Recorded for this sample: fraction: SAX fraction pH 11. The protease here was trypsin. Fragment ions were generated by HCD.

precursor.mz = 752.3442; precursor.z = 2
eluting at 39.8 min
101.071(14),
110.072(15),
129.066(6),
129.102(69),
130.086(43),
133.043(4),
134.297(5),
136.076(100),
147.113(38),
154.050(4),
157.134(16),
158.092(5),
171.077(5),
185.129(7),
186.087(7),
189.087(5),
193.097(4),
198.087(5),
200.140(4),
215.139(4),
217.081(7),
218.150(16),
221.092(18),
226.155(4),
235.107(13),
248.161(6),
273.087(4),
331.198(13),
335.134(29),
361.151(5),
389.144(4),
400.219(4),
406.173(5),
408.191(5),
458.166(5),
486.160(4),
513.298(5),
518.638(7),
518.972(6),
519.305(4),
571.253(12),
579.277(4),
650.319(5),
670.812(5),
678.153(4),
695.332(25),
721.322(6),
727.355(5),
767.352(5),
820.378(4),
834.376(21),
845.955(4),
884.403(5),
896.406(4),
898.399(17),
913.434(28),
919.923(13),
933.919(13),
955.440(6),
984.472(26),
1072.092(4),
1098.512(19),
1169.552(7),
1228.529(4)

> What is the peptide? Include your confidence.
YGNANAWRYC(+57.02)TK
Reliability: 99%

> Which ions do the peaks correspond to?
129.102 = y1-H2O+ | 130.086 = y1-NH3+ | 133.043 = Imm-C(cam) | 136.076 = Imm-Y | 147.113 = y1+ | 158.092 = internal NA-CO | 186.087 = internal NA | 193.097 = a2+ | 221.092 = b2+ | 248.161 = y2+ | 335.134 = b3+ | 389.144 = b4-NH3+ | 406.173 = b4+ | 408.191 = y3+ | 571.253 = y4+ | 670.812 = y11++ | 727.355 = y5+ | 896.406 = y6-NH3+ | 913.434 = y6+ | 984.472 = y7+ | 1098.512 = y8+ | 1169.552 = y9+

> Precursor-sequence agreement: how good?
Computed m/z 752.3435, giving +0.9 ppm error.

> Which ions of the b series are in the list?
b2, b3 and b4.

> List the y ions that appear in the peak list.
y1, y2, y3, y4, y5, y6, y7, y8, y9 and y11.